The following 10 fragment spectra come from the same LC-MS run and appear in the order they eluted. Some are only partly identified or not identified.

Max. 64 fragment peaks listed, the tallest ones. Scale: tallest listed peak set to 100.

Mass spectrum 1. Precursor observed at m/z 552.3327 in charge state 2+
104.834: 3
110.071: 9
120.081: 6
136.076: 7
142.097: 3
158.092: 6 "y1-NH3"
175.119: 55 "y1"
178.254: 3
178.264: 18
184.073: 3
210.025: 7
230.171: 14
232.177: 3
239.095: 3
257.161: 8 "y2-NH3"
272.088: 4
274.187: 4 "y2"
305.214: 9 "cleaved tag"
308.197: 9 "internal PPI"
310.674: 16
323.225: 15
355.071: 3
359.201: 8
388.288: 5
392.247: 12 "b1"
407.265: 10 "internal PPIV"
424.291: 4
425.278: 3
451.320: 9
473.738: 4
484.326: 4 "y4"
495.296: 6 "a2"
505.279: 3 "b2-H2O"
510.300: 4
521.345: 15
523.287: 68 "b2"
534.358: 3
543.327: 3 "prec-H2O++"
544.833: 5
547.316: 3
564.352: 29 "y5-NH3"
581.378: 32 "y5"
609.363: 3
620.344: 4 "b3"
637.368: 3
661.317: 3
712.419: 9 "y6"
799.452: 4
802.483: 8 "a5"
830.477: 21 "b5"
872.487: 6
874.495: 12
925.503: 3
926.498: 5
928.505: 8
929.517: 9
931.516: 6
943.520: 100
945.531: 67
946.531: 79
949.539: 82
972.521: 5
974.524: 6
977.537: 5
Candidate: [+304.2071]-SMPPIVR
Estimated confidence: 0.98
Chemical formula: C43[13C]7H87N11[15N]2O12S
Theoretical neutral mass: 1102.6493 Da
Matched intensity: 34%
Cleavages seen: 5 of 6
Specificity: one end was not made by the enzyme

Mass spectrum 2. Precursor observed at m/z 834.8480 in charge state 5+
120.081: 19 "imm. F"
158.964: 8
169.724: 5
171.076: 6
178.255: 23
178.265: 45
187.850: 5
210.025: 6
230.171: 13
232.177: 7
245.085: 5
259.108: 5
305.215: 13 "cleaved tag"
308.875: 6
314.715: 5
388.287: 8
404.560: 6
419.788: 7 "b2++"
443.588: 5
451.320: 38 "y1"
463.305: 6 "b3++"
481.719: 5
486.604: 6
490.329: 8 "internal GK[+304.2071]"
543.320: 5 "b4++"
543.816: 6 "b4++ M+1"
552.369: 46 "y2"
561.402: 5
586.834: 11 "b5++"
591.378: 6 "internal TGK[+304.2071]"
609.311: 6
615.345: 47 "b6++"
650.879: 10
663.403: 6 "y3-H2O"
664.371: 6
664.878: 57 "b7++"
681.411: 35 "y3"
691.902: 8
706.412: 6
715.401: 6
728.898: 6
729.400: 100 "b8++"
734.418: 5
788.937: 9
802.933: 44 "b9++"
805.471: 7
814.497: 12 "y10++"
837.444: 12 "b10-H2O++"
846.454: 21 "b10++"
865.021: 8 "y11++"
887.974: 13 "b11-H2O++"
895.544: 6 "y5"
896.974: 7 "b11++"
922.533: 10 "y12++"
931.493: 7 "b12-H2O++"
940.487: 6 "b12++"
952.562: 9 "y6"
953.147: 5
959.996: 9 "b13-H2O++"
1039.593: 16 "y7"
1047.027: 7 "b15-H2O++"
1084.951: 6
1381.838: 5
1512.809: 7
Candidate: [+304.2071]-TK[+304.2071]SC[+57.0215]SGVEFSTSGSSNTDTGK[+304.2071]VSGTLETK[+304.2071] picked at isotope +1
Estimated confidence: 0.95
Chemical formula: C151[13C]28H298N38[15N]8O63S
Theoretical neutral mass: 4168.1952 Da
Matched intensity: 69%
Cleavages seen: 20 of 28

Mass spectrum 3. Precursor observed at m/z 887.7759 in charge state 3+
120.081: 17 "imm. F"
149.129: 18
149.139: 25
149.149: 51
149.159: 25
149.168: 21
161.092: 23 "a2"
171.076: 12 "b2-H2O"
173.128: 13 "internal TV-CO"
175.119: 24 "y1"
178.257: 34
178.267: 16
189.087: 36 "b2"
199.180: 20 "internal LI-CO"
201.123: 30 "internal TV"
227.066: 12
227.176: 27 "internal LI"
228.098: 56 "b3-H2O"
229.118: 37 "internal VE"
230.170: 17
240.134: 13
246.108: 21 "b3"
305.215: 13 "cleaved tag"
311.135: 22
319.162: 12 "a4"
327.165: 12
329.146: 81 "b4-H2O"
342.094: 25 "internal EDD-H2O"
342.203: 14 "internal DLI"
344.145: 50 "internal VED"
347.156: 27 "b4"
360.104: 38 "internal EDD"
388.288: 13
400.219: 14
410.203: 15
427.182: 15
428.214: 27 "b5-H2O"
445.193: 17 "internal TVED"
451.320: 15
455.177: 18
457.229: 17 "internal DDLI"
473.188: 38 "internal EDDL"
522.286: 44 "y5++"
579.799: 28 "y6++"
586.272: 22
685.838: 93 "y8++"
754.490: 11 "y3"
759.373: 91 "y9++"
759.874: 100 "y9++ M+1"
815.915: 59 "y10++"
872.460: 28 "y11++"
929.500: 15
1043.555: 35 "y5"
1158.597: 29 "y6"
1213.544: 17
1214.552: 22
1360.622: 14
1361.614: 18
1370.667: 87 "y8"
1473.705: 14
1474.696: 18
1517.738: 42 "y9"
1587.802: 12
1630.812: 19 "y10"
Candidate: TSGTVEDDLIIFPDDC[+57.0215]EFK[+304.2071]R
Estimated confidence: 0.99
Chemical formula: C110[13C]7H182N26[15N]2O40S
Theoretical neutral mass: 2660.2964 Da
Matched intensity: 73%
Cleavages seen: 11 of 19

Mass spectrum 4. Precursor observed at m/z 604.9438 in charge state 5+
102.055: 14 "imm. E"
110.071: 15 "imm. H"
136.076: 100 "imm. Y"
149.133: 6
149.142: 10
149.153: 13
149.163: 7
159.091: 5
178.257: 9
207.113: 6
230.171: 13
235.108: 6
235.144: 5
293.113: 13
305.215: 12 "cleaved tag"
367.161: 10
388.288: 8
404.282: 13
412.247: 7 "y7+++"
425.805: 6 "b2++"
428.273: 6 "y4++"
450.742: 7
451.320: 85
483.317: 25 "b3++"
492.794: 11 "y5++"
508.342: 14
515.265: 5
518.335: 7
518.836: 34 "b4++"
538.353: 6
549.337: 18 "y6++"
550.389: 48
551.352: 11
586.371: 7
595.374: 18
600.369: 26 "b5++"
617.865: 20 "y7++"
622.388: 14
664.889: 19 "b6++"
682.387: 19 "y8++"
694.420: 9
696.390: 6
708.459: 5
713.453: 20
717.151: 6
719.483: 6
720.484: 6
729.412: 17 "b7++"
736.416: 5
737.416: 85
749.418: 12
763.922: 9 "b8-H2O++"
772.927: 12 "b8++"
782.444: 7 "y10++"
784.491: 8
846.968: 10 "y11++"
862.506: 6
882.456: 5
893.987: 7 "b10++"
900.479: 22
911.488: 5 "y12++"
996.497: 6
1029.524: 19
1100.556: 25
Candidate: [+304.2071]-LK[+304.2071]N[+0.9840]AYEESLEHLETFK[+304.2071]R
Estimated confidence: 0.98
Chemical formula: C118[13C]21H221N27[15N]6O40
Theoretical neutral mass: 3019.6800 Da
Matched intensity: 40%
Cleavages seen: 12 of 16

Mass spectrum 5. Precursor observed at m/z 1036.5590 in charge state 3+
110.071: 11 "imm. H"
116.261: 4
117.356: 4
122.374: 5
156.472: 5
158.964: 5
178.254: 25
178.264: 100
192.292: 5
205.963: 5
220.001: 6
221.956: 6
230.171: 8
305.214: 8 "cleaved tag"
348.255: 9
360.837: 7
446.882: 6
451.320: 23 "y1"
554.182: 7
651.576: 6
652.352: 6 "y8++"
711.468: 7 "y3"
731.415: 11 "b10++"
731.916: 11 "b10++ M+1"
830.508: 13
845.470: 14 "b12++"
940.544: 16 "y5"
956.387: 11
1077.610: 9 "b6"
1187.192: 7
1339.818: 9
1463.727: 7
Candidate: [+304.2071]-GRLYPWGVVEVENPEHNDFLK[+304.2071] picked at isotope +1
Estimated confidence: 0.85
Chemical formula: C131[13C]14H218N32[15N]4O39
Theoretical neutral mass: 3105.6533 Da
Matched intensity: 31%
Cleavages seen: 7 of 20

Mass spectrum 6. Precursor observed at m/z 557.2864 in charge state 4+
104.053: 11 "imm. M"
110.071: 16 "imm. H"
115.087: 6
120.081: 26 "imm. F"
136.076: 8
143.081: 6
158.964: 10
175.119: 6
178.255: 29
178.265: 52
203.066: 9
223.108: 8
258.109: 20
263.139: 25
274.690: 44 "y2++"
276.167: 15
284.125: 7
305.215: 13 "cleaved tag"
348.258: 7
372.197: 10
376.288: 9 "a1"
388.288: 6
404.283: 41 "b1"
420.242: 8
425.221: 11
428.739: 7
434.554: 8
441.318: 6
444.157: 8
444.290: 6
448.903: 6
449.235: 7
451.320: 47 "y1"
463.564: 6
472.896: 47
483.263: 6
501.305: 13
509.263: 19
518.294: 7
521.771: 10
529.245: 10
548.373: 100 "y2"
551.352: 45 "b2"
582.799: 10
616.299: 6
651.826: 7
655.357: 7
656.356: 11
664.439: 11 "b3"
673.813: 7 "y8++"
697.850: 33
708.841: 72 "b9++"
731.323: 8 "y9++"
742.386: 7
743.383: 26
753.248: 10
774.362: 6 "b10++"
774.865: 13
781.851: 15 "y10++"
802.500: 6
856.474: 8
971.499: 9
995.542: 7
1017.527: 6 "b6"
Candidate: [+304.2071]-VFITDDFHDMMPK[+304.2071] + a sodium ion in place of a proton (+21.982 Da) (site open)
Estimated confidence: 0.90

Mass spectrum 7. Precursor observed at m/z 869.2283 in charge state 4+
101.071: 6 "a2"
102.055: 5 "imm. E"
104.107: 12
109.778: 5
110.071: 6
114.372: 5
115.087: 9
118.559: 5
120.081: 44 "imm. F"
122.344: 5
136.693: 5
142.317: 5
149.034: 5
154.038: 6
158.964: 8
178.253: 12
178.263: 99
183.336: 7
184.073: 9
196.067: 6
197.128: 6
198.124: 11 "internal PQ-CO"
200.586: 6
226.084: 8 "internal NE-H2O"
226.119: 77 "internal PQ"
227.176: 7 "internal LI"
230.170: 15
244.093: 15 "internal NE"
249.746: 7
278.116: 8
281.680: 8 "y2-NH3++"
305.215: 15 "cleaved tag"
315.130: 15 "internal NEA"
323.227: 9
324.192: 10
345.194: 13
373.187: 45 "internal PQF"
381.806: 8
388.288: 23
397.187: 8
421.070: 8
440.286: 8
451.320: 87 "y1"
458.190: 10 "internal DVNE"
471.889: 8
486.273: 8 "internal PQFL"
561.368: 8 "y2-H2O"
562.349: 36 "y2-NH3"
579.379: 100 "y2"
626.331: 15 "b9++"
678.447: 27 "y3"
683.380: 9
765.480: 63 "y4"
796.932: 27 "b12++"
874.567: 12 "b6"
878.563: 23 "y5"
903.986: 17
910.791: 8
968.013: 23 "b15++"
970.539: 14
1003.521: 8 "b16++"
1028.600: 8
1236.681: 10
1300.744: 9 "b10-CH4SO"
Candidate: AGLSLK[+304.2071]DM[+15.9949]DLIDVNEAFAPQFLSVQK[+304.2071]
Estimated confidence: 0.90
Chemical formula: C144[13C]14H255N33[15N]4O47S
Theoretical neutral mass: 3472.8773 Da
Matched intensity: 63%
Cleavages seen: 10 of 25

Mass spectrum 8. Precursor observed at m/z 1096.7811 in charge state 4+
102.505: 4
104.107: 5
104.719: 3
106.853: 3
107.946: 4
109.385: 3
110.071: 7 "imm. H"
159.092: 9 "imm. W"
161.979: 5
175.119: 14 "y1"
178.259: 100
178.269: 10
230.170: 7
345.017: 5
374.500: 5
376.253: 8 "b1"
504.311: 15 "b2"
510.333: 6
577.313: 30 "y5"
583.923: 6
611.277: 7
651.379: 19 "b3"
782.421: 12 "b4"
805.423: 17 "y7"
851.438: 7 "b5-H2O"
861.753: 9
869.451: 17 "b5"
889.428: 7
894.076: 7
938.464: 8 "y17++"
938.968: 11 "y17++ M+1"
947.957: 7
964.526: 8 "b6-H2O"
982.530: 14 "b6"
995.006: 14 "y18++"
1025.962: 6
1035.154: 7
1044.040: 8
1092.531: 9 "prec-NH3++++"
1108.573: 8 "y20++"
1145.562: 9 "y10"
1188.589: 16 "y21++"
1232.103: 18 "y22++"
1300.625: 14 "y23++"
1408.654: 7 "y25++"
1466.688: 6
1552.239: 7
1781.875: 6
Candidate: [+304.2071]-AQFMSLWDGLDTDHSC[+57.0215]QVIVMGATN[+0.9840]RPQDLDSAIMR
Estimated confidence: 0.60
Alternative assignments: [+304.2071]-AQFMSLWDGLDTDHSC[+57.0215]Q[+0.9840]VIVMGATNRPQDLDSAIMR - 0.15
Localization is not certain.

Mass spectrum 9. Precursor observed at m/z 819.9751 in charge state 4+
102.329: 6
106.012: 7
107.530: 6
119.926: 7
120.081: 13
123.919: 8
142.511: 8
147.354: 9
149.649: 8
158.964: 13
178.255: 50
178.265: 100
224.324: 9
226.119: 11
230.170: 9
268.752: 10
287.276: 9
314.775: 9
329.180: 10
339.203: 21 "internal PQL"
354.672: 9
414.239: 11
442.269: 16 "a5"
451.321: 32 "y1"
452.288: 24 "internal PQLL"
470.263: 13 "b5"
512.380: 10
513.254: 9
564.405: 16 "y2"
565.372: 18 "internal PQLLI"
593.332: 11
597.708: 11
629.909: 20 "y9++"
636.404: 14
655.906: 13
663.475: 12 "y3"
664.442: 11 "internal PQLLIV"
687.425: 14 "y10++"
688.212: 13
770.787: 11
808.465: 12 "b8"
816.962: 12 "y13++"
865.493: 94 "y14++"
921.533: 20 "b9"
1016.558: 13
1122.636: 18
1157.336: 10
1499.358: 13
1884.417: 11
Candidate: IAEGVPQLLIVLTAEPSGDDVRGPSVVLK[+304.2071]
Estimated confidence: 0.90
Chemical formula: C141[13C]7H251N35[15N]2O45
Theoretical neutral mass: 3275.8665 Da
Matched intensity: 41%
Cleavages seen: 10 of 28

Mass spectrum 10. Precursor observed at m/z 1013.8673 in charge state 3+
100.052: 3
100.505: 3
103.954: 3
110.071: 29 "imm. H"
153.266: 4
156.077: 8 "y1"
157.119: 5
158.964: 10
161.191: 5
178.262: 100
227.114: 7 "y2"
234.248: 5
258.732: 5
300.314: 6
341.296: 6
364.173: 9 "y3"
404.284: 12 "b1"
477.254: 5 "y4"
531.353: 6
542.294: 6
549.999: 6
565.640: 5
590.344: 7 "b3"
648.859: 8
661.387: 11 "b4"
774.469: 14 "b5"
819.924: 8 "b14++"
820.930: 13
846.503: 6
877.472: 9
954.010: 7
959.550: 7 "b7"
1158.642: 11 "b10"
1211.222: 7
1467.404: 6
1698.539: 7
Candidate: [+304.2071]-VADALANAAGHLDDLPGALSALSDLHAH
Estimated confidence: 0.90
Chemical formula: C126[13C]7H212N36[15N]2O43
Theoretical neutral mass: 3038.5746 Da
Matched intensity: 34%
Cleavages seen: 11 of 27
Specificity: one end was not made by the enzyme

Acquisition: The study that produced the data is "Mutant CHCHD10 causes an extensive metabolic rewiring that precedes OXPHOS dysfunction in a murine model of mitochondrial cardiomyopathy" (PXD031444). The specimen is from Mus musculus. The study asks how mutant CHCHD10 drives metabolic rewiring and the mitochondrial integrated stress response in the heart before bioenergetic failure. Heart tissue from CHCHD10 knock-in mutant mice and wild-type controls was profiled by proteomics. Experimental condition: material: heart. The proteins were cleaved with trypsin. Instrument used: Orbitrap Fusion Lumos. Fragmentation used: HCD.